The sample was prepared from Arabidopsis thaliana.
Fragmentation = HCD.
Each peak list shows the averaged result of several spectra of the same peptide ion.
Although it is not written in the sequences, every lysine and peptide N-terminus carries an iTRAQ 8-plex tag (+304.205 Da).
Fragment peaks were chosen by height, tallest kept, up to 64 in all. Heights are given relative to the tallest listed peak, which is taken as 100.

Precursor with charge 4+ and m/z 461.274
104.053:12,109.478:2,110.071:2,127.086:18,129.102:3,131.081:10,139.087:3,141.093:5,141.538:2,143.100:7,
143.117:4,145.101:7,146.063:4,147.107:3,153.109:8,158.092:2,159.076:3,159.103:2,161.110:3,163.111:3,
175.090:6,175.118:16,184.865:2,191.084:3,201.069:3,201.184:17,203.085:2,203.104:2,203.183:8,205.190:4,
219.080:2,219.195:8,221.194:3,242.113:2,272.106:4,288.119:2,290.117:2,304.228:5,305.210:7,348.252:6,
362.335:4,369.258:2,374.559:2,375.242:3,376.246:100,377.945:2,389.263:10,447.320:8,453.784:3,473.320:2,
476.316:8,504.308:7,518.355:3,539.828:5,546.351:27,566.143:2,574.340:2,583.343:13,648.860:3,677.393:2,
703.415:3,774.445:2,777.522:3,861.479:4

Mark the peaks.
y1 = 175.118, y4 = 777.522, y4^2 = 389.263, y5^2 = 453.784, y6^2 = 504.308, y7^2 = 539.828, y8^2 = 583.343, y9^2 = 648.860, b1 = 376.246, b3 = 546.351, b4 = 677.393, y1-NH3 = 158.092, y8-H2O^2 = 574.340, a1 = 348.252, a2 = 447.320, a3 = 518.355, int SA-CO = 131.081, int SA = 159.076, int AM-CO = 175.090, int MS-CO = 191.084, int MS-H2O = 201.069, int AM = 203.085, int MS = 219.080, int AMS-H2O = 272.106, int TEG = 288.119, int AMS = 290.117, imm M = 104.053, intact tag = 305.210

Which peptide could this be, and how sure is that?
AVAMSATEGLKR - firm